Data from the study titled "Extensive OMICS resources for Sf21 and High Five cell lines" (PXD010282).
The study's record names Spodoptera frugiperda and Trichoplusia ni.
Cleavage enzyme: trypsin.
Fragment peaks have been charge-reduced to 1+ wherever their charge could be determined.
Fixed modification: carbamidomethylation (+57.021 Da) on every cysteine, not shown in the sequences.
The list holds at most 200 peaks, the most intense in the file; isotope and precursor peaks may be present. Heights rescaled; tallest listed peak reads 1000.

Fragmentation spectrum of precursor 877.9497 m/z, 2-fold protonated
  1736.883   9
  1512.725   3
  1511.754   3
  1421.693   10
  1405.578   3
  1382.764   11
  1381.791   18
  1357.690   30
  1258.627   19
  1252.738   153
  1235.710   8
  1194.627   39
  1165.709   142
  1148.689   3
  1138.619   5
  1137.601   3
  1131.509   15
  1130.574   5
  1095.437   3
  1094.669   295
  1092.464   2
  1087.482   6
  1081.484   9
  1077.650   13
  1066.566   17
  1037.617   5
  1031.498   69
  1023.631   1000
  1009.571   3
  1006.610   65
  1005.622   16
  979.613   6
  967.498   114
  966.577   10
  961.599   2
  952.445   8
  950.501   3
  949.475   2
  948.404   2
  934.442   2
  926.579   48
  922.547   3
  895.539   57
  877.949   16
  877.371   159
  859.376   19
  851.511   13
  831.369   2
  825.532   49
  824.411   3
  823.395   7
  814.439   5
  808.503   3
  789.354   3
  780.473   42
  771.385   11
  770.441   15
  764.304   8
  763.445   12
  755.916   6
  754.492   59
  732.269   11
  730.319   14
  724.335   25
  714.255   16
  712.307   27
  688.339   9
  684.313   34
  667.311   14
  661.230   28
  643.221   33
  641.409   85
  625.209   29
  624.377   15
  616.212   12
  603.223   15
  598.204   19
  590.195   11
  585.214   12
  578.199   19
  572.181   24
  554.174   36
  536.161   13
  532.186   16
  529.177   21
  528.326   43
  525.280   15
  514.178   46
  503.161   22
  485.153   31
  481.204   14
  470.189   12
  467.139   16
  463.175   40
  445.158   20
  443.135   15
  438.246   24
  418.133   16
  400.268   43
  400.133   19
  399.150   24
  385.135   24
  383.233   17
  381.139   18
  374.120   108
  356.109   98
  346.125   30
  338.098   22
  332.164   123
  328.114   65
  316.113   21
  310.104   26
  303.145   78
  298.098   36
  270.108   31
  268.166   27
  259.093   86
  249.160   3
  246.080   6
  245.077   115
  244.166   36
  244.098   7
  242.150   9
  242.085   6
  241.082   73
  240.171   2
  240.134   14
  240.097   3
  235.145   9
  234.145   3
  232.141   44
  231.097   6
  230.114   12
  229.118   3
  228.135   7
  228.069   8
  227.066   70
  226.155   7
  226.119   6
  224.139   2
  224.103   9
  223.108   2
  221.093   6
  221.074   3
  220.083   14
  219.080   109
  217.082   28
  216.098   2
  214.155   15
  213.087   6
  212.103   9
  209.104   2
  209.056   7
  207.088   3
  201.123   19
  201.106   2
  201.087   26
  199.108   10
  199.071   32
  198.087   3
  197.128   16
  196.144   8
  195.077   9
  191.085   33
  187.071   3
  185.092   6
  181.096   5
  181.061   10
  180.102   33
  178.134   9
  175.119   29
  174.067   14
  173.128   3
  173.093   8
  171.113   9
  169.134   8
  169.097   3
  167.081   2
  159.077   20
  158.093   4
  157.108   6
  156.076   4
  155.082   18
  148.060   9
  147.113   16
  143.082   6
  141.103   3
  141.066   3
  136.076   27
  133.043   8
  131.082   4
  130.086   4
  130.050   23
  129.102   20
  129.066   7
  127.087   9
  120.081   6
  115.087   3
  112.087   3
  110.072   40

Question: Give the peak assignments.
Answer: y1 = 147.113, y2 = 244.166, y3 = 400.268, y4 = 528.326, y5 = 641.409, y6 = 754.492, y7 = 825.532, y8 = 926.579, y9 = 1023.631, y10 = 1094.669, y11 = 1165.709, y12 = 1252.738, y13 = 1381.791, y14^2 = 755.916, b2 = 245.077, b3 = 374.120, b4 = 503.161, b5 = 590.195, b6 = 661.230, b7 = 732.269, y1-H2O = 129.102, y1-NH3 = 130.086, y2-H2O = 226.155, y5-NH3 = 624.377, y7-NH3 = 808.503, y9-H2O = 1005.622, y9-NH3 = 1006.610, y10-NH3 = 1077.650, y11-NH3 = 1148.689, y12-NH3 = 1235.710, b2-H2O = 227.066, b3-H2O = 356.109, b4-H2O = 485.153, b5-H2O = 572.181, b6-H2O = 643.221, b7-H2O = 714.255, a2 = 217.082, a3 = 346.125, precursor^2 = 877.949, int(AA-CO) = 115.087, int(SA-CO) = 131.082, int(SA-H2O) = 141.066, int(AP-CO) = 141.103, int(AA) = 143.082, int(TA-H2O) = 155.082, int(SA) = 159.077, int(AP) = 169.097, int(PT-CO) = 171.113, int(TA) = 173.093, int(PT-H2O) = 181.096, int(PT) = 199.108, int(SAA-H2O) = 212.103, int(LQ-CO) = 214.155, int(SAA) = 230.114, int(EE-CO) = 231.097, int(AAP) = 240.134, int(EE-H2O) = 241.082, int(LQ) = 242.150, int(EE) = 259.093, immonium R-NH3 = 112.087, b2-H2O iso1 = 228.069, int(EE-H2O) iso1 = 242.085, b2 iso1 = 246.080

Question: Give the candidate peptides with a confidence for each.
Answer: EDEESAAPTALLQRPK (0.99)

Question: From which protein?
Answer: ATP-binding cassette sub-family F member 1 (LOC118262348, A0A9R0DVW5, Spodoptera frugiperda), residues 660 to 675; it is shared, with other genes numbering 1.

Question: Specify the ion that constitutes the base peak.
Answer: What appears at m/z 1023.631 is y9, namely the last 9 residues (PTALLQRPK), charge 1+.